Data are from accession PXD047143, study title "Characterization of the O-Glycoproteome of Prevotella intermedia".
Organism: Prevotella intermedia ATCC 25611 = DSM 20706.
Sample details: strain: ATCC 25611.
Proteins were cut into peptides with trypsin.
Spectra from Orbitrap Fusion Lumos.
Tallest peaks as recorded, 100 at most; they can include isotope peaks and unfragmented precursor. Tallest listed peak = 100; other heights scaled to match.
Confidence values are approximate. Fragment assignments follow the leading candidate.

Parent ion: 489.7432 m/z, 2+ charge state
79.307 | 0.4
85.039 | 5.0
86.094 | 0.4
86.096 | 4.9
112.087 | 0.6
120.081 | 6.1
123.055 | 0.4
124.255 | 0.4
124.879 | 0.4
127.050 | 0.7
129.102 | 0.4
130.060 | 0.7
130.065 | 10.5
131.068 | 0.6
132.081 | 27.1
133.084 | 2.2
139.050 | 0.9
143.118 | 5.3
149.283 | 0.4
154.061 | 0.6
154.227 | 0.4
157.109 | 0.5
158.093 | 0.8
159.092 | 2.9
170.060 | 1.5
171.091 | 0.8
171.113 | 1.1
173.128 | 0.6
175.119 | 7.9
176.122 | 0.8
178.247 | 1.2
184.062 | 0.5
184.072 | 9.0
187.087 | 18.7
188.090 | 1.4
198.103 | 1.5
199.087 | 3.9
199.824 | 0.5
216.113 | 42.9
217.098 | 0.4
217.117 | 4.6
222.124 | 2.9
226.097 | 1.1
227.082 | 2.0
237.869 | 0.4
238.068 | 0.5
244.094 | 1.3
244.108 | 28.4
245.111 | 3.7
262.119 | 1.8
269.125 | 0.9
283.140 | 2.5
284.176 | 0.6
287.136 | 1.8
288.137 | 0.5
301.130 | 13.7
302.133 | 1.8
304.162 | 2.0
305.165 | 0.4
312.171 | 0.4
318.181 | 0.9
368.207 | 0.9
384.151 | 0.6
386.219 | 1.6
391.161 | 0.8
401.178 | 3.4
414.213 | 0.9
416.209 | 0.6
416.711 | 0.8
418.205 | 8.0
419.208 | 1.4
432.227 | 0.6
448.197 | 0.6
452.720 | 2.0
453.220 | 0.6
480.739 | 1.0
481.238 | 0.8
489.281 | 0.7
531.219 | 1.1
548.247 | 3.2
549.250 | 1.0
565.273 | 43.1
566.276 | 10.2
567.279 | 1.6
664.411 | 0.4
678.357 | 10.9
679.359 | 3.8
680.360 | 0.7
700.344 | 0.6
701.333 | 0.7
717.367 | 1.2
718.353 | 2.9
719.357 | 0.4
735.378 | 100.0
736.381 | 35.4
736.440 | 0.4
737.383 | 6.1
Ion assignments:
86.096  Imm-L/I
112.087  Imm-R-NH3
120.081  Imm-F
143.118  int(GI-CO)
157.109  y1-H2O
158.093  y1-NH3
159.092  Imm-W
171.113  int(GI)
175.119  y1
176.122  y1 iso1
216.113  a2
217.117  a2 iso1
226.097  b2-H2O
244.094  int(NE)
244.108  b2
245.111  b2 iso1
262.119  int(FN)
283.140  y4++
287.136  y2-NH3
288.137  y2-NH3 iso1
301.130  b3
302.133  b3 iso1
304.162  y2
305.165  y2 iso1
318.181  int(GIF)
386.219  a4
391.161  int(FNE)
401.178  y3-NH3
414.213  b4
418.205  y3
419.208  y3 iso1
432.227  int(GIFN)
452.720  y7-NH3++
453.220  y7-NH3++ iso1
480.739  prec-H2O++
481.238  prec-H2O++ iso1
548.247  y4-NH3
549.250  y4-NH3 iso1
565.273  y4
566.276  y4 iso1
567.279  y4 iso2
678.357  y5
679.359  y5 iso1
680.360  y5 iso2
717.367  y6-H2O
718.353  y6-NH3
719.357  y6-NH3 iso1
735.378  y6
736.381  y6 iso1
737.383  y6 iso2
Assignment: GWGIFNER
Confidence in the match: confident, 99%
Mods: none
Error: -0.1 ppm
Matched intensity: 78%
Bond coverage: 6 of 7
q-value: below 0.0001
Order not fixed by the main ion series: G1-W2